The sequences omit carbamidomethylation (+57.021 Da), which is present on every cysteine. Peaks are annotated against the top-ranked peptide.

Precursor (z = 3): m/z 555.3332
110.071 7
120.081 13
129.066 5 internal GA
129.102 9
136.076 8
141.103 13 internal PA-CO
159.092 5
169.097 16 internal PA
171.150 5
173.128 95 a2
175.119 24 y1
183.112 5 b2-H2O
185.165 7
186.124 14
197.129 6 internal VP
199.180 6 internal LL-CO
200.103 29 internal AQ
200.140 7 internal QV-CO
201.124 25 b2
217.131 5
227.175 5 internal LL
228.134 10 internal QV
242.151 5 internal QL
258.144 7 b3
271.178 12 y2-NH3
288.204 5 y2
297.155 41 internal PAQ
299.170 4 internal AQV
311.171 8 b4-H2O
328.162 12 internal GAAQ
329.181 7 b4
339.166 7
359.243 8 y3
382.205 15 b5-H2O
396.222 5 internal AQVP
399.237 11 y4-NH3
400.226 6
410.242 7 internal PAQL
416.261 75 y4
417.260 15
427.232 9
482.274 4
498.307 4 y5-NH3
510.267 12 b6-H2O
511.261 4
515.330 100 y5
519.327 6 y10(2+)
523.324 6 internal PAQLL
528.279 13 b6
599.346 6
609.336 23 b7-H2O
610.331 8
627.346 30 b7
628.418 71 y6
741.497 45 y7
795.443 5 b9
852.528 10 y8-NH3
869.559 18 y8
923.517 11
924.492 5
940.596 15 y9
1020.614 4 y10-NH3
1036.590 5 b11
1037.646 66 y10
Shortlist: {"TVGAAQVPAQLLVGALR": "firm, 99%"}
Molecular formula: C74H130N22O21; Error: -0.2 ppm; Matched intensity: 86%; Bond coverage: 14 of 16; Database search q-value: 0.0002; Neutral mass: 1662.978 Da; Peptide ends: one end was not made by the enzyme; Stretches of unproven order: T1-V2, A5-Q6

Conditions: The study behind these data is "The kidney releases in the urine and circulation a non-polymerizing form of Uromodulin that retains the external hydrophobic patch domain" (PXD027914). The analysed material came from Homo sapiens. Experimental condition: material: urine; method: Orbitrap Exploris 480, FAIMS 3 compensation voltages, 180 min gradient. Cleavage enzyme: trypsin. Ion dissociation was performed by HCD.